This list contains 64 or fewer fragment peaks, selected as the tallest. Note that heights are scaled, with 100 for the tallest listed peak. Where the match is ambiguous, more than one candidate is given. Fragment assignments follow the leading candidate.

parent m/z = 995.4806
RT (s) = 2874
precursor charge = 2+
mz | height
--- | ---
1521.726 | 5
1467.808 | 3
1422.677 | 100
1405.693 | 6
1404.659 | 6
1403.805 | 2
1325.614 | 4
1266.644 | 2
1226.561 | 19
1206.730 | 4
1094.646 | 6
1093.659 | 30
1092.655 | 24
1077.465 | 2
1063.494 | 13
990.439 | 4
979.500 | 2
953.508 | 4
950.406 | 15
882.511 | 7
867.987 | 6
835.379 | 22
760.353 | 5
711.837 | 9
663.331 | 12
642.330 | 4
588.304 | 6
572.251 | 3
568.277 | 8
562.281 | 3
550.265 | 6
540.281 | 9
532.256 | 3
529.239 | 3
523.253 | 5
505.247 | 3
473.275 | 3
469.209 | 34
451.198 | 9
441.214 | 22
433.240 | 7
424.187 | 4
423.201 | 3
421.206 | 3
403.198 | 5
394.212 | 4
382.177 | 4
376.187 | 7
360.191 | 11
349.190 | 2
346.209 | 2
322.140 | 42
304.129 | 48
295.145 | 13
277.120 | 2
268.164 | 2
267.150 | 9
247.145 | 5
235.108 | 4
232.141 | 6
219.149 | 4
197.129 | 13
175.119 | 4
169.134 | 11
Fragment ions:
| m/z | ion |
|---|---|
| 346.21 | y3 |
| 433.24 | y4 |
| 562.28 | y5 |
| 663.33 | y6 |
| 835.38 | y8 |
| 950.41 | y9 |
| 1063.49 | y10 |
| 1226.56 | y11 |
| 1325.61 | y12 |
| 1422.68 | y13 |
| 711.84 | y13^2 |
| 322.14 | b3 |
| 469.21 | b4 |
| 568.28 | b5 |
| 760.35 | y7-18 |
| 1404.66 | y13-18 |
| 304.13 | b3-18 |
| 451.20 | b4-18 |
| 550.27 | b5-18 |
| 441.21 | a4 |
| 540.28 | a5 |
| 169.13 | VP-28 internal |
| 197.13 | VP internal |
| 219.15 | FV-28 internal |
| 235.11 | SF internal |
| 247.15 | FV internal |
| 267.15 | FF-28 internal |
| 295.15 | FF internal |
| 360.19 | PVY internal |
| 382.18 | SFF internal |
| 394.21 | FFV internal |
| 473.28 | PVYL internal |
| 588.30 | PVYLD internal |
Assignment: SSFFVPVYLDGDTESAQK (confidence 99%)
Mods: none; Formula: C90H132N20O31; Theoretical neutral mass: 1988.9367 Da; Precursor mass error: +5.0 ppm; Matched intensity: 75%; Backbone bonds with an ion: 12 of 17; Observed mass: 1988.947 Da

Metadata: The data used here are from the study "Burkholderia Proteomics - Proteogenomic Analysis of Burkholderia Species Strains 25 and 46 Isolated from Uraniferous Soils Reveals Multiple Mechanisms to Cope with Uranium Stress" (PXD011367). The sample was prepared from Burkholderia sp. H5.7(2011). Experimental condition: strain: SRS-46; genome: SAMN08567954; material: cells; treatment: untreated (no uranium); dose: 0 µM uranium; time: 1 day; medium: 4 M medium with 0.04% yeast extract. Protein digestion was performed with trypsin. The measurements were made on Q Exactive.